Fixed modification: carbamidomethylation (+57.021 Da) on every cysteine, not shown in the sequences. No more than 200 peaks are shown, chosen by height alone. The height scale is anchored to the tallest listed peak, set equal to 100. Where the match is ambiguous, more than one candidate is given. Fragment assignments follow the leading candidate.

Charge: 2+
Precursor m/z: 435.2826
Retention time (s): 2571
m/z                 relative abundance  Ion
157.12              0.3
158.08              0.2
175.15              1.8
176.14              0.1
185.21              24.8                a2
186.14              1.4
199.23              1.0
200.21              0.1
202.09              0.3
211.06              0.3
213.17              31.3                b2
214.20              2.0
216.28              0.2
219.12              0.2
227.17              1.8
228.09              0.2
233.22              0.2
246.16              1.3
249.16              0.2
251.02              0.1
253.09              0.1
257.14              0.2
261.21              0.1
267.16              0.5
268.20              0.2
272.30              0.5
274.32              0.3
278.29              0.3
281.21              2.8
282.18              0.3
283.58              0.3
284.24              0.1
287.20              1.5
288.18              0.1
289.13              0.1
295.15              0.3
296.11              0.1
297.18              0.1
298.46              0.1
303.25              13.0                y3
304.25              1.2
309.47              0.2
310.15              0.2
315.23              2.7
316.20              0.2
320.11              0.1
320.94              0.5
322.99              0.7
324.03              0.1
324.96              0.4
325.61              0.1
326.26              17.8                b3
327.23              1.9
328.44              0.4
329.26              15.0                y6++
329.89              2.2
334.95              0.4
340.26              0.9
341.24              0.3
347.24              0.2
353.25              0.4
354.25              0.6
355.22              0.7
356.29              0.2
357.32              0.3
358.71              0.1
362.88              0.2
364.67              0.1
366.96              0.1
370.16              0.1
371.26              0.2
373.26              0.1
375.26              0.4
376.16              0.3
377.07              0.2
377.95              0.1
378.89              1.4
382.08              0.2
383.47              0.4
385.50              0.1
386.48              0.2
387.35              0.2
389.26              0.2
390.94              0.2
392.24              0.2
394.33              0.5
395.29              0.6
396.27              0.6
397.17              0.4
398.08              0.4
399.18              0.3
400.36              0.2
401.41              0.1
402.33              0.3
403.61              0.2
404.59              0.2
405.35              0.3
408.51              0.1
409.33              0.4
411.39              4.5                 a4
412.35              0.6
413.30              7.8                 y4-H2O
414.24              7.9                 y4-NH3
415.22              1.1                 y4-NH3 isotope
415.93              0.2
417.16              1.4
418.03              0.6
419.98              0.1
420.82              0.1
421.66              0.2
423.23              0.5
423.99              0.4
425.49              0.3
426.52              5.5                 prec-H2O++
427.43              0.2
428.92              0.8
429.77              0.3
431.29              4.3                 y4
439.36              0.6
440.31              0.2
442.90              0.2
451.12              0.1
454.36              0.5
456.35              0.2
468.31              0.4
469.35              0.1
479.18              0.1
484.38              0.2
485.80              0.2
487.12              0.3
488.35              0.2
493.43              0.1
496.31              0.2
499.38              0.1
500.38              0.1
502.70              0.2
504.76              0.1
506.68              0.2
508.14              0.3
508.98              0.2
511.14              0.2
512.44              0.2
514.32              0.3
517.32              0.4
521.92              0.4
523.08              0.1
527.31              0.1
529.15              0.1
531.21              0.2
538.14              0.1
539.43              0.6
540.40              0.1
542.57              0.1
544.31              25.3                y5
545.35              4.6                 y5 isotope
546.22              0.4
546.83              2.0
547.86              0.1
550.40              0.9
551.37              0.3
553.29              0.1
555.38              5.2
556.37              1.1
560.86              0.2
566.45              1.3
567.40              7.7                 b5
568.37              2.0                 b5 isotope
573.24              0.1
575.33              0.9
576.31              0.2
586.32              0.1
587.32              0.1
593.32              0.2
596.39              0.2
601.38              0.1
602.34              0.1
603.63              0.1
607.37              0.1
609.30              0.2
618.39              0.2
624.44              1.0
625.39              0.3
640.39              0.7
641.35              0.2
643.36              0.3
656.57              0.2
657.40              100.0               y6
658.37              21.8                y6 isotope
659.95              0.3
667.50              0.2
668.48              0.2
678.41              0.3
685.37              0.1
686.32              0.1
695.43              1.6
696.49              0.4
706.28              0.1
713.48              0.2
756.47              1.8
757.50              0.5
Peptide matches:
  LVLLQGAR (prob. 0.99)
Modified residues: none
Calculated mass: 868.5494 Da
Protein match: Monocyte differentiation antigen CD14 (CD14, P08571)
Protein positions: 365-372
Organism: Homo sapiens
Precursor neutral mass: 868.551 Da
Peptide ends: one end was not made by the enzyme
Residues whose order the peaks leave open: L1-V2, G6-R8

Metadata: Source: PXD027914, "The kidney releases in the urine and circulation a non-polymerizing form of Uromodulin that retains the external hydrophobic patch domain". Sample: Homo sapiens. The study asks whether a non-polymerizing form of uromodulin that keeps the external hydrophobic patch (THP+EHP) exists in urine and serum. Uromodulin was immunoprecipitated from human urine (after removing polymerizing THP) or from serum and digested with trypsin or chymotrypsin to map its C terminus by LC-MS/MS with different fragmentation modes. Sample details: method: Orbitrap Fusion Lumos, trypsin digest, CID. Digestion protease: trypsin. The experiment used CID for fragmentation. Expect fragment mass errors of up to 0.5 m/z.